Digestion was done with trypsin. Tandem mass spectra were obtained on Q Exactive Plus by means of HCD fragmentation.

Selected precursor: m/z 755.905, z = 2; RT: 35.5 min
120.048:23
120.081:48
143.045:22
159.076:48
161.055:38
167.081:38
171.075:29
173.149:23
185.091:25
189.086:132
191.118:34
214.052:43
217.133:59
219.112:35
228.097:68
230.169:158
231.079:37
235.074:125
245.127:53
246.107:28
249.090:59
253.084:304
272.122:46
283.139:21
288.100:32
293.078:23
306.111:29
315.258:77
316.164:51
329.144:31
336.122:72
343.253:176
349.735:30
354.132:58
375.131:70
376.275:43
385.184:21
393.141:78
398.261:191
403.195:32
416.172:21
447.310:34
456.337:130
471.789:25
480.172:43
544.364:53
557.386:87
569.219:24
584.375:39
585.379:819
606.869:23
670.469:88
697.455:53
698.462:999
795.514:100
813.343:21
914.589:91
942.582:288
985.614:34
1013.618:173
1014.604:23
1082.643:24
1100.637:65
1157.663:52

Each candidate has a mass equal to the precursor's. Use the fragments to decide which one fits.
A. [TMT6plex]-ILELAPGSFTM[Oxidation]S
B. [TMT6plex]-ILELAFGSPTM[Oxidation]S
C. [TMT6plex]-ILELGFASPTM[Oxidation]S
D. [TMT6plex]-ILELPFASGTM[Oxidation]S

Answer: D
Looking at matched b and y ions, we get 8 for A, 8 for B, 8 for C and 12 for D.

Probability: 0.99
Ions assigned:
b4: 698.462
b3: 585.379
y2: 253.084
b6: 942.582
b1: 343.253
b7: 1013.618
tag ion: 230.169
y2-CH4SO: 189.086
b2: 456.337
y2-H2O: 235.074
b5: 795.514
a6: 914.589
a4: 670.469
a3: 557.386
y4-H2O: 393.141
a1: 315.258
y3-H2O: 336.122
internal SGT-H2O: 228.097
internal PF-CO: 217.133
internal TM[Oxidation]: 249.090
y3: 354.132
internal PF: 245.127
b9: 1157.663
internal PFA: 316.164
internal AS: 159.076
immonium F: 120.081
y5-H2O: 480.172
internal TM[Oxidation]-H2O: 231.079
internal FA: 219.112
internal FA-CO: 191.118
internal PFAS: 403.195
internal GTM[Oxidation]-H2O: 288.100
internal GTM[Oxidation]: 306.111
internal SGT: 246.107
y6: 569.219
b8-H2O: 1082.643
y8: 813.343